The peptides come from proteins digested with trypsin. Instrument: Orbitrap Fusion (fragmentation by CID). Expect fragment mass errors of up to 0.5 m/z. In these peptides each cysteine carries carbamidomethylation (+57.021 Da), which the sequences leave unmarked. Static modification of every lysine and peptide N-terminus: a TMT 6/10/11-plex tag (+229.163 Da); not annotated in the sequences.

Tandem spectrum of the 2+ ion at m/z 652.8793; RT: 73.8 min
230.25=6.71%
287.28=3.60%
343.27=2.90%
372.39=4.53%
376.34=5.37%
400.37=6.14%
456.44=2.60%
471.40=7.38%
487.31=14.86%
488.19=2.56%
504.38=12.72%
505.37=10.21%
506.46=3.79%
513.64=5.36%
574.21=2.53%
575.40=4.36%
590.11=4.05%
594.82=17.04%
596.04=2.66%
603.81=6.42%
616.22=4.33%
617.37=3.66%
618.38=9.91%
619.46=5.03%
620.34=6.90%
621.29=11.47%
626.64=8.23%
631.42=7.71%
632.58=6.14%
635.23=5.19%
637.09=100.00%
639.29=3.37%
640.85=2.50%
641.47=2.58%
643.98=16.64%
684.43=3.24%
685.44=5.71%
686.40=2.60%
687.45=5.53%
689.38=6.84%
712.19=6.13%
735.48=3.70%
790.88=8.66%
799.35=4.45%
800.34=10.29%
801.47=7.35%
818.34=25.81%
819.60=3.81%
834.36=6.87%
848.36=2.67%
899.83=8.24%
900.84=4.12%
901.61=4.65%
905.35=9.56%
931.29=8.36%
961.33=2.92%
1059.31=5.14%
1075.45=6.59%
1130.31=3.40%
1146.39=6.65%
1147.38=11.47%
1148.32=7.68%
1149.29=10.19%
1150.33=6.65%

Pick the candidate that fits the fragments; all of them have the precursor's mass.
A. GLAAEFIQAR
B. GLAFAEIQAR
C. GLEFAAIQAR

B: GLAFAEIQAR. Tally of matched b and y ions: 10 for A, 14 for B and 8 for C.

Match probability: 0.99
Explained peaks: 287.28 -> b1, 400.37 -> b2, 471.40 -> b3, 487.31 -> y4, 488.19 -> y4 13C, 616.22 -> y5, 618.38 -> b4, 619.46 -> b4 13C, 643.98 -> precursor-H2O++, 687.45 -> y6, 689.38 -> b5, 800.34 -> b6-H2O, 818.34 -> b6, 834.36 -> y7, 905.35 -> y8, 931.29 -> b7